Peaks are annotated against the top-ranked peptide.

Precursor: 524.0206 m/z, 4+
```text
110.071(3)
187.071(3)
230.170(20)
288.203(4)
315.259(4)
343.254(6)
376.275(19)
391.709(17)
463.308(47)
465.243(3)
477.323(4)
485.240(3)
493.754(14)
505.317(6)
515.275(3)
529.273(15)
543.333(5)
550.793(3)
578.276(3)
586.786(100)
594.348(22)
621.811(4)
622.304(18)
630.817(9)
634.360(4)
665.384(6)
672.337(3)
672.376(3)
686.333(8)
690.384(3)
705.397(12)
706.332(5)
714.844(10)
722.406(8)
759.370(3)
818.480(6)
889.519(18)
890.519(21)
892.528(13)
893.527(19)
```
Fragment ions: y1 +K(tmt) 376.275; y2 +S 463.308; y3 +M 594.348; y4 +A 665.384; y5 +G 722.406; b5²⁺ 391.709; b6²⁺ +F 465.243; b7²⁺ +G 493.754; b8²⁺ +A 529.273; b9²⁺ +D 586.786; b10²⁺ +A 622.304; b11²⁺ +Q 686.333; b12²⁺ +G 714.844; b2-H2O 505.317; b7-NH3²⁺ 485.240; b9-NH3²⁺ 578.276; b12-NH3²⁺ 706.332; int AD 187.071; imm. H 110.071; whole tag 230.170
Peptide matches:
  (tmt)-RHSGDFGADAQGAMSK(tmt): very high
PTMs: a TMT 6/10/11-plex tag on the N-terminus and a TMT 6/10/11-plex tag on K16
Elemental formula: C82[13C]8H143N25[15N]2O28S
Monoisotopic mass: 2092.0526 Da
Matched intensity: 69%
Backbone bonds with an ion: 11 of 15
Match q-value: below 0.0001
Protein: Myoglobin (Mb, P04247)
Position in protein: 119-134
Protein's organism: Mus musculus

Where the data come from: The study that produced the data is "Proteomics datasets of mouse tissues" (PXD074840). Organism(s): Mus musculus. Recorded for this sample: strain: C57BL/6N; sex: male and female mixed in TMT set. Enzyme: trypsin. Acquisition: HCD on Orbitrap Exploris 240.